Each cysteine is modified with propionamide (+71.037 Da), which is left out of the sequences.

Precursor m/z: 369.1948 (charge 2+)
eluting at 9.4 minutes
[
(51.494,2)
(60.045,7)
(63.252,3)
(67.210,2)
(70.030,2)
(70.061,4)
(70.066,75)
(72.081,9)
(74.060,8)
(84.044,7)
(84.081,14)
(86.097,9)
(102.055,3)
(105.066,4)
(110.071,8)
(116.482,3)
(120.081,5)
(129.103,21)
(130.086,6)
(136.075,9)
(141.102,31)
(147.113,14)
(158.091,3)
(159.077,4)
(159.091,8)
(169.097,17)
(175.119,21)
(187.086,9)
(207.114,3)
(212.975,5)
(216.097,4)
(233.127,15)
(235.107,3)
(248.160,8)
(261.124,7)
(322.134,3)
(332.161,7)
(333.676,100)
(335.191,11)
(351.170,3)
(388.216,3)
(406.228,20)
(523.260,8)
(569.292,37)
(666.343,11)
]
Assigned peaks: 147.11 y1 +K | 248.16 y2 +T | 335.19 y3 +S | 406.23 y4 +A | 569.29 y5 +Y | 666.34 y6 +P | 333.68 y6++ | 169.10 b2 +AP | 332.16 b3 +Y | 129.10 y1-H2O | 130.09 y1-NH3 | 388.22 y4-H2O | 141.10 a2 | 159.08 int(AS) | 207.11 int(YA-CO) | 233.13 int(PY-CO) | 235.11 int(YA) | 261.12 int(PY) | 60.05 immonium S | 70.07 immonium P | 74.06 immonium T | 84.08 immonium K-NH3 | 136.08 immonium Y
Best candidate: APYASTK
Match probability: 99%
Modified residues: none; Precursor mass error: -0.7 ppm; Share of listed intensity explained: 78%; Bond coverage: 6 of 6; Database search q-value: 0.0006; Species: Bos taurus; Order taken from the database: none

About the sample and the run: The sample derives from Bos taurus. Recorded for this sample: strain: German Holstein; material: kidney cortex and medulla; medium: total mixed ration, 15% crude protein. Digestion enzyme: trypsin. Spectrometer: Q Exactive HF.